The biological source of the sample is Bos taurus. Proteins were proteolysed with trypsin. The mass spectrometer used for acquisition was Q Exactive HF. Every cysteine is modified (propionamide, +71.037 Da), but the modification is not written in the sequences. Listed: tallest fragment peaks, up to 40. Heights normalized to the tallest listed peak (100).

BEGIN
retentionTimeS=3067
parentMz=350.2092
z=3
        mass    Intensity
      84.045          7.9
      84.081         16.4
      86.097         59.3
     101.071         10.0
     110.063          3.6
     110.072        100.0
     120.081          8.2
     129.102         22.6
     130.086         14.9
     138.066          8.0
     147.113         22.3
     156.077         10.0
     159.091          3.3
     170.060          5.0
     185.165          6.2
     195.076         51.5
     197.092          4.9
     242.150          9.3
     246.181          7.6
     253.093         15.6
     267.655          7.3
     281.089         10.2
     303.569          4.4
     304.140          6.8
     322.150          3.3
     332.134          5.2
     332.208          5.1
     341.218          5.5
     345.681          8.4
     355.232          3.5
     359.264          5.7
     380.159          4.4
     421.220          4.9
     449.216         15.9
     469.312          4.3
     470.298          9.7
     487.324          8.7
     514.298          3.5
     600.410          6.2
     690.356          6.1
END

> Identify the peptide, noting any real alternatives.
1. PDHVLQLVK | 99%

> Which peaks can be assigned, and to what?
* 147.113 = y1
* 246.181 = y2
* 359.264 = y3
* 487.324 = y4
* 600.410 = y5
* 449.216 = b4
* 690.356 = b6
* 345.681 = b6^2+
* 129.102 = y1-H2O
* 130.086 = y1-NH3
* 469.312 = y4-H2O
* 470.298 = y4-NH3
* 195.076 = b2-H2O
* 332.134 = b3-H2O
* 322.150 = a3
* 421.220 = a4
* 242.150 = int LQ
* 253.093 = int DH
* 341.218 = int VLQ
* 355.232 = int LQL
* 84.045 = Imm-Q-NH3
* 84.081 = Imm-K-NH3
* 86.097 = Imm-L/I
* 101.071 = Imm-Q
* 110.072 = Imm-H

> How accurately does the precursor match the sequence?
-1.8 ppm, based on a calculated m/z of 350.2098.

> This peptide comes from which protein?
Dipeptidase 1 (DPEP1, Q3SZM7), residues 249 to 257.

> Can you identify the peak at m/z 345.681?
The signal at m/z 345.681 corresponds to b6^2+, namely the first 6 residues (PDHVLQ), charge 2+.

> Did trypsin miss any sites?
Zero missed sites.